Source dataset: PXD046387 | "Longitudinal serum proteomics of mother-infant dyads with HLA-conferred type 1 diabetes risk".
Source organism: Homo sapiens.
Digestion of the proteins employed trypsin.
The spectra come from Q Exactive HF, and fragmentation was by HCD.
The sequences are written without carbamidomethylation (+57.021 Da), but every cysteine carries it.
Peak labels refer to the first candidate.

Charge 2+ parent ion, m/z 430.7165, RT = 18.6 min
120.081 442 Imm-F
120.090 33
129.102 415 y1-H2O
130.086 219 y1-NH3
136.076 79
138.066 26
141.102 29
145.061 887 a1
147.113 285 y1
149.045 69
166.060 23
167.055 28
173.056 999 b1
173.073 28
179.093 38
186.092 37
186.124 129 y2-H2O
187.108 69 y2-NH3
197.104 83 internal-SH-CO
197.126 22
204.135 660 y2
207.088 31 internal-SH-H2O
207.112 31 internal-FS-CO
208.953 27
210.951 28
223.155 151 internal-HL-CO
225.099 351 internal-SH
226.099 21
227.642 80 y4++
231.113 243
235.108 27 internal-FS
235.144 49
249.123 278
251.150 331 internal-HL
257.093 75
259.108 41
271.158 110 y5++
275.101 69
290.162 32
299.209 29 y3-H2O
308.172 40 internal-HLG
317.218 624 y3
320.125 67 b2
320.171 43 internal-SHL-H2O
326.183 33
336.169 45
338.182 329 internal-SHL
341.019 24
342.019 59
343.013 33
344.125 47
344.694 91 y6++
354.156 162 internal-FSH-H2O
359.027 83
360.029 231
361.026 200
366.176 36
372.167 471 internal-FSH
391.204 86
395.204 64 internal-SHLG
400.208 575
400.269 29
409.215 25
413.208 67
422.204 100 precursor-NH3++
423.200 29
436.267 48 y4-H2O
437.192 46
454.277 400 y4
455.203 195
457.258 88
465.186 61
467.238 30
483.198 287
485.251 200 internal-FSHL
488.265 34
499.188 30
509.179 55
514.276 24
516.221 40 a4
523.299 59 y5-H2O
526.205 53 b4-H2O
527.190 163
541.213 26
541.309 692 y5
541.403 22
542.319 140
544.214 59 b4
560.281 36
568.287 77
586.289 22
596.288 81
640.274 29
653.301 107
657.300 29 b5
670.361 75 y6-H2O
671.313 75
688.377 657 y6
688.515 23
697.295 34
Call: [Carbamyl]-EFSHLGK - 90%
Mods: carbamylation on the N-terminus; Elemental formula: C38H57N11O12; Precursor error: -0.4 ppm; Share of listed intensity explained: 68%; Bonds covered: 6 of 6; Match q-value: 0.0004; Protein match: Vitamin D-binding protein (GC, P02774); Position in protein: 31-37; Organism: Homo sapiens; Observed mass: 859.418 Da; Residues the ladder does not order: none